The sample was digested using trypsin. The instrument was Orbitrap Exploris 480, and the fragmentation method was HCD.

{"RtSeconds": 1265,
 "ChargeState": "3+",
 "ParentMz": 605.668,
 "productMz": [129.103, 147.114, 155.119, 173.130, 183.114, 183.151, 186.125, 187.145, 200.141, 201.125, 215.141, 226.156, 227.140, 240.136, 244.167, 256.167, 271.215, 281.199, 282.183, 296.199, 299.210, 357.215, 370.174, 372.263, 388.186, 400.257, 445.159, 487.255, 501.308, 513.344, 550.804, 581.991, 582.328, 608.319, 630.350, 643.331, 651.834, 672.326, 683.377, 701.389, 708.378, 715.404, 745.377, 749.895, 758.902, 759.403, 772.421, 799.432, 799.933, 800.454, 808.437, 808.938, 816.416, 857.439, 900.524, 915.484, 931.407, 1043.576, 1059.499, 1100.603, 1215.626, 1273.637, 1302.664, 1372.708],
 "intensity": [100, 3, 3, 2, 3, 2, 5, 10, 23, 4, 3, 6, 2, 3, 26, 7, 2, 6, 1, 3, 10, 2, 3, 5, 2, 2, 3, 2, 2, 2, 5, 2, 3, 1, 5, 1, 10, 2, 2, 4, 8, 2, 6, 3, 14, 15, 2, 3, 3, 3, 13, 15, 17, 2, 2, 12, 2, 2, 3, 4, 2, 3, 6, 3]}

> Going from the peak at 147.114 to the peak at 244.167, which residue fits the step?
Between the peaks lies a gap of 97.053, matching proline (P), for which the residue mass is 97.053.

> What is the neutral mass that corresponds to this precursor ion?
Taking the proton mass 1.00728 off the m/z and then multiplying by 3 gives 1813.982 Da.

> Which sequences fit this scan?
AKVTISDGKVADEEKPK - 0.99

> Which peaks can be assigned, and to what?
147.114 y1 | 244.167 y2 | 372.263 y3 | 501.308 y4 | 630.350 y5 | 745.377 y6 | 816.416 y7 | 915.484 y8 | 1043.576 y9 | 1100.603 y10 | 550.804 y10++ | 1215.626 y11 | 608.319 y11++ | 1302.664 y12 | 651.834 y12++ | 708.378 y13++ | 758.902 y14++ | 808.437 y15++ | 581.991 y16+++ | 200.141 b2 | 299.210 b3 | 400.257 b4 | 513.344 b5 | 715.404 b7 | 772.421 b8 | 900.524 b9 | 129.103 y1-H2O | 226.156 y2-H2O | 227.140 y2-NH3 | 749.895 y14-H2O++ | 799.432 y15-H2O++ | 183.114 b2-NH3 | 281.199 b3-H2O | 282.183 b3-NH3 | 271.215 a3 | 173.130 internal-VT-CO | 186.125 internal-GK | 187.145 internal-TI-CO | 201.125 internal-VT | 215.141 internal-TI | 388.186 internal-SDGK | 445.159 internal-ADEE | 582.328 y16+++ M+1 | 759.403 y14++ M+1 | 799.933 y15-H2O++ M+1 | 808.938 y15++ M+1